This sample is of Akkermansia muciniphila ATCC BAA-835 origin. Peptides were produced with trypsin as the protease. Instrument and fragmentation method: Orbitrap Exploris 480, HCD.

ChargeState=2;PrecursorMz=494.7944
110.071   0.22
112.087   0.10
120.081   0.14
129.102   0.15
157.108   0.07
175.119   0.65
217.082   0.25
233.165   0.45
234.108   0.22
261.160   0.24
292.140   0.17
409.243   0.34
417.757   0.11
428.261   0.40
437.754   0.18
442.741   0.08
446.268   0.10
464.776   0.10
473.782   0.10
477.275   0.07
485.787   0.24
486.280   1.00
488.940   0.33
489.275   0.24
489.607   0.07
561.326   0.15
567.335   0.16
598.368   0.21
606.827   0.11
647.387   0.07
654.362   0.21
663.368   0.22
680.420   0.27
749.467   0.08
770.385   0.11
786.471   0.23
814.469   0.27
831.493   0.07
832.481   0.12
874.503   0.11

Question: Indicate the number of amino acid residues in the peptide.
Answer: The peptide has 9 residues.

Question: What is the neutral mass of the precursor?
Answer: Using (m/z − 1.00728) × 2, the mass is 987.574 Da.

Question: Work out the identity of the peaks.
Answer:
- y1+, 175.119
- y4+, 428.261
- y7++, 417.757
- y8++, 446.268
- b3+, 292.140
- b5+, 561.326
- b8+, 814.469
- y1-H2O+, 157.108
- y5-NH3+, 567.335
- y6-NH3+, 680.420
- y7-NH3++, 409.243
- y8-NH3+, 874.503
- y8-NH3++, 437.754
- a8+, 786.471
- precursor-H2O++, 485.787
- precursor-NH3++, 486.280
- imm(H), 110.071
- imm(R-NH3), 112.087

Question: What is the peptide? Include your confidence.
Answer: PGHIRPGVR, near certain, 99%

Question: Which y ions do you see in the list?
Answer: y1, y4, y7 and y8.

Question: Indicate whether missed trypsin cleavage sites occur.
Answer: None.